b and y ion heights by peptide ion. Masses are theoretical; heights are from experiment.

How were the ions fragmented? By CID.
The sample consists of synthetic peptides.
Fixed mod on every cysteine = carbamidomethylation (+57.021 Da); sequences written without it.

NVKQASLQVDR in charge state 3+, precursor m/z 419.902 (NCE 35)
- 175.119 = 79 (y1)
- 195.111 = 11 (y3^2)
- 214.119 = 132 (b2)
- 259.140 = 162 (y4^2)
- 271.158 = 27 (b5^2)
- 290.146 = 102 (y2)
- 314.674 = 110 (b6^2)
- 315.682 = 108 (y5^2)
- 342.214 = 48 (b3)
- 359.198 = 47 (y6^2)
- 371.216 = 361 (b7^2)
- 389.214 = 452 (y3)
- 394.717 = 42 (y7^2)
- 435.246 = 423 (b8^2)
- 458.746 = 19 (y8^2)
- 470.272 = 49 (b4)
- 484.780 = 75 (b9^2)
- 517.273 = 640 (y4)
- 522.793 = 1000 (y9^2)
- 541.309 = 45 (b5)
- 572.328 = 61 (y10^2)
- 628.341 = 119 (b6)
- 630.357 = 73 (y5)
- 717.389 = 4 (y6)
- 741.425 = 121 (b7)
- 916.485 = 1 (y8)

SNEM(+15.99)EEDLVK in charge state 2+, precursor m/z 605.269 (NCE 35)
- 202.082 = 260 (b2)
- 246.181 = 219 (y2)
- 331.125 = 217 (b3)
- 359.265 = 276 (y3)
- 366.692 = 1 (y6^2)
- 440.210 = 54 (y7^2)
- 474.292 = 523 (y4)
- 478.160 = 198 (b4)
- 504.731 = 554 (y8^2)
- 561.753 = 258 (y9^2)
- 603.335 = 1 (y5)
- 732.377 = 868 (y6)
- 736.245 = 169 (b6)
- 851.272 = 148 (b7)
- 879.413 = 1000 (y7)
- 964.356 = 182 (b8)
- 1008.455 = 807 (y8)
- 1063.425 = 548 (b9)
- 1122.498 = 4 (y9)

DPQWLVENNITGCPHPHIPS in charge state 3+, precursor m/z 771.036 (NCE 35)
- 227.126 = 5 (y4^2)
- 275.653 = 2 (y5^2)
- 316.187 = 17 (y3)
- 341.146 = 57 (b3)
- 344.182 = 8 (y6^2)
- 392.709 = 31 (y7^2)
- 453.246 = 13 (y4)
- 472.724 = 26 (y8^2)
- 501.235 = 63 (y9^2)
- 527.225 = 149 (b4)
- 550.298 = 55 (y5)
- 551.759 = 58 (y10^2)
- 608.301 = 50 (y11^2)
- 640.309 = 248 (b5)
- 665.322 = 88 (y12^2)
- 687.357 = 47 (y6)
- 722.344 = 211 (y13^2)
- 739.377 = 248 (b6)
- 784.410 = 93 (y7)
- 786.865 = 336 (y14^2)
- 836.399 = 391 (y15^2)
- 868.420 = 98 (b7)
- 881.404 = 52 (b15^2)
- 892.941 = 1000 (y16^2)
- 929.931 = 21 (b16^2)
- 944.441 = 44 (y8)
- 982.463 = 42 (b8)
- 985.981 = 655 (y17^2)
- 998.460 = 157 (b17^2)
- 1001.462 = 99 (y9)
- 1050.010 = 68 (y18^2)
- 1055.002 = 603 (b18^2)
- 1096.506 = 48 (b9)
- 1098.536 = 35 (y19^2)
- 1102.510 = 140 (y10)
- 1103.529 = 78 (b19^2)
- 1209.590 = 42 (b10)
- 1215.594 = 14 (y11)
- 1310.638 = 20 (b11)
- 1329.637 = 6 (y12)
- 1367.659 = 8 (b12)
- 1443.680 = 3 (y13)
- 1527.690 = 8 (b13)
- 1572.722 = 1 (y14)
- 1624.742 = 1 (b14)
- 1761.801 = 1 (b15)

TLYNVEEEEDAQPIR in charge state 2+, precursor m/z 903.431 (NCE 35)
- 288.203 = 7 (y2)
- 378.202 = 18 (b3)
- 385.256 = 902 (y3)
- 479.235 = 6 (y8^2)
- 492.245 = 36 (b4)
- 513.314 = 318 (y4)
- 543.757 = 1 (y9^2)
- 584.352 = 163 (y5)
- 591.314 = 158 (b5)
- 608.278 = 1 (y10^2)
- 657.812 = 15 (y11^2)
- 699.378 = 270 (y6)
- 714.834 = 7 (y12^2)
- 720.356 = 72 (b6)
- 796.365 = 305 (y13^2)
- 828.421 = 238 (y7)
- 849.399 = 212 (b7)
- 852.907 = 3 (y14^2)
- 957.464 = 240 (y8)
- 978.441 = 97 (b8)
- 1086.506 = 305 (y9)
- 1107.484 = 117 (b9)
- 1215.549 = 674 (y10)
- 1222.511 = 148 (b10)
- 1293.548 = 348 (b11)
- 1314.617 = 134 (y11)
- 1421.607 = 1000 (b12)
- 1428.660 = 151 (y12)
- 1518.659 = 6 (b13)
- 1591.724 = 48 (y13)
- 1631.744 = 164 (b14)

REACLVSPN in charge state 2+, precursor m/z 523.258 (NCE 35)
- 230.114 = 487 (y2)
- 259.113 = 1 (b4^2)
- 286.151 = 4 (b2)
- 315.655 = 2 (b5^2)
- 317.146 = 733 (y3)
- 357.188 = 13 (b3)
- 416.214 = 40 (y4)
- 457.232 = 42 (b8^2)
- 517.219 = 20 (b4)
- 529.298 = 2 (y5)
- 630.303 = 75 (b5)
- 689.329 = 12 (y6)
- 729.371 = 1000 (b6)
- 760.366 = 5 (y7)
- 816.403 = 825 (b7)
- 889.408 = 2 (y8)
- 913.456 = 1 (b8)

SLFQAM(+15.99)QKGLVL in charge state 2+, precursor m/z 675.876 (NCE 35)
- 201.123 = 1 (b2)
- 231.170 = 38 (y2)
- 329.218 = 1 (y6^2)
- 344.254 = 2 (y3)
- 348.192 = 11 (b3)
- 401.276 = 117 (y4)
- 438.255 = 2 (y8^2)
- 476.250 = 11 (b4)
- 502.284 = 19 (y9^2)
- 504.253 = 33 (b9^2)
- 529.371 = 14 (y5)
- 547.287 = 48 (b5)
- 560.795 = 283 (b10^2)
- 575.818 = 53 (y10^2)
- 610.329 = 1000 (b11^2)
- 632.360 = 14 (y11^2)
- 657.429 = 88 (y6)
- 694.323 = 8 (b6)
- 804.465 = 12 (y7)
- 822.381 = 13 (b7)
- 875.502 = 37 (y8)
- 950.476 = 84 (b8)
- 1003.560 = 10 (y9)
- 1007.498 = 13 (b9)
- 1120.582 = 142 (b10)
- 1150.629 = 3 (y10)
- 1219.650 = 11 (b11)

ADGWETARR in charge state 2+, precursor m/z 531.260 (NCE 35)
- 175.119 = 19 (y1)
- 187.071 = 4 (b2)
- 244.093 = 19 (b3)
- 252.156 = 15 (y4^2)
- 316.677 = 5 (y5^2)
- 331.220 = 4 (y2)
- 402.257 = 15 (y3)
- 409.717 = 7 (y6^2)
- 430.172 = 14 (b4)
- 438.228 = 1000 (y7^2)
- 444.204 = 3 (b8^2)
- 495.741 = 16 (y8^2)
- 503.305 = 27 (y4)
- 559.215 = 7 (b5)
- 632.347 = 8 (y5)
- 660.262 = 2 (b6)
- 731.299 = 2 (b7)
- 818.427 = 12 (y6)
- 875.448 = 1 (y7)
- 887.401 = 28 (b8)